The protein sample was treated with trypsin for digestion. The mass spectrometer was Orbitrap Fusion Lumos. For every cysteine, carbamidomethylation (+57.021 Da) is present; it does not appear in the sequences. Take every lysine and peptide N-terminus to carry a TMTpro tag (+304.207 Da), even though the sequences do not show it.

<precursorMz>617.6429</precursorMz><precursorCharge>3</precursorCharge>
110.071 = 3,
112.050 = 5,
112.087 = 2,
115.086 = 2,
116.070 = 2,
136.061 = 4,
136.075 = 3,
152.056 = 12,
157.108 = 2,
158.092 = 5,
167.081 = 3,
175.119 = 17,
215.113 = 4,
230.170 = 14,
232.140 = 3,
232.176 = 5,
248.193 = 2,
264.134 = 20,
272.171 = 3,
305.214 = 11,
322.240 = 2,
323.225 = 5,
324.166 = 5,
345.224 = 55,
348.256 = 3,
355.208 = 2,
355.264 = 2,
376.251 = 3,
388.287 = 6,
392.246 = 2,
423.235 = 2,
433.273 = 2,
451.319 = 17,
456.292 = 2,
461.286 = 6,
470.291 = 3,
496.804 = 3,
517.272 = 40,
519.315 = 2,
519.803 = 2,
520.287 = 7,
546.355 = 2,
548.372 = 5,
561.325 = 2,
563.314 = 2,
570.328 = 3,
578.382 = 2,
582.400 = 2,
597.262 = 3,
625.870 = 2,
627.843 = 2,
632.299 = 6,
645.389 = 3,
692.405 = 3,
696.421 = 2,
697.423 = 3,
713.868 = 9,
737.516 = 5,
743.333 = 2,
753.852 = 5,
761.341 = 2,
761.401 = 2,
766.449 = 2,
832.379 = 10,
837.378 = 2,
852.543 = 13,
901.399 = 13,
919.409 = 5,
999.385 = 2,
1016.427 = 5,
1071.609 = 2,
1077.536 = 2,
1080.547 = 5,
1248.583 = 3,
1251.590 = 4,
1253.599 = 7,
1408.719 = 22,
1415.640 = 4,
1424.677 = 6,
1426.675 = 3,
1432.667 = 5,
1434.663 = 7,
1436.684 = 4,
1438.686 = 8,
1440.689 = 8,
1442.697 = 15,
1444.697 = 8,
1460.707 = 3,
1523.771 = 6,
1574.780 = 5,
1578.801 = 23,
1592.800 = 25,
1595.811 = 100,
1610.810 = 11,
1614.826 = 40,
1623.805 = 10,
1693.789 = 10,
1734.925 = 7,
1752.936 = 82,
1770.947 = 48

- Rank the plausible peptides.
  * KDS[+79.9663]AEDGDLGR: 0.99

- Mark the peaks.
  112.087 is imm R-17, 157.108 is y1-18, 158.092 is y1-17, 175.119 is y1, 215.113 is y2-17, 232.140 is y2, 305.214 is tag ion, 345.224 is y3, 461.286 is b3-98^2, 496.804 is b4-98^2, 517.272 is y5, 561.325 is b5-98^2, 632.299 is y6, 737.516 is b1, 743.333 is y7-18, 753.852 is b8^2, 761.341 is y7, 761.401 is b9-98^2, 832.379 is y8, 852.543 is b2, 901.399 is y9-98, 999.385 is y9, 1016.427 is y10-98, 1408.719 is b8-98

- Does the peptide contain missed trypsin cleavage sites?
  It contains 1, located after K1.